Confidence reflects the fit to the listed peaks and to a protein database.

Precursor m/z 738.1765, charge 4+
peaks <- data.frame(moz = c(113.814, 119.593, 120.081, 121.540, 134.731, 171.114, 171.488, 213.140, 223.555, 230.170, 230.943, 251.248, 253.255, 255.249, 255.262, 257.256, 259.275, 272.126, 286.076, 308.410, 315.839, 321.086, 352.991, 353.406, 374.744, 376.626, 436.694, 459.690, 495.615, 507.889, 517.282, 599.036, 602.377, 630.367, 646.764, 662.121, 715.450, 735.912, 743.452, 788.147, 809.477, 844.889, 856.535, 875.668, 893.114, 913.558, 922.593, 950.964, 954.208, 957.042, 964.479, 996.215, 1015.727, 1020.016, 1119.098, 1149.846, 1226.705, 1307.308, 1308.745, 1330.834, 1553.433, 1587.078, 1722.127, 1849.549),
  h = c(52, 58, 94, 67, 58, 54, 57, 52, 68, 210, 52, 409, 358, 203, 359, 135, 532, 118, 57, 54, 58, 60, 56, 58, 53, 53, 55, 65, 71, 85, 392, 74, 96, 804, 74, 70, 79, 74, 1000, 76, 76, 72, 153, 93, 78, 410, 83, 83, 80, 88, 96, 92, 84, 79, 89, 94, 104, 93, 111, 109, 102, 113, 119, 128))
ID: [TMT6plex]-GTELLLGVDALGLNVYEK[TMT6plex]DDK[TMT6plex]
Reliability: probable
Alternative assignments: none found
Calculated monoisotopic mass: 2948.6679 Da
Share of listed intensity explained: 34%
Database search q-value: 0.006
Protein: Radixin (MGAL_10B004859, A0A8B6D723)
Organism: Mytilus galloprovincialis
Observed mass: 2948.677 Da
Order taken from the database: G1-E3, V8-K21
Labelled peaks: 517.282 = b3+; 630.367 = b4+; 743.452 = b5+; 856.535 = b6+; 913.558 = b7+; 272.126 = GVD internal; 230.170 = intact tag

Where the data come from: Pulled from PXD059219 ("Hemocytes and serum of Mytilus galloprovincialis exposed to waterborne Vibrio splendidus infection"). The sample comes from Mytilus galloprovincialis. Cleaved with trypsin. Acquired on LTQ Orbitrap Elite.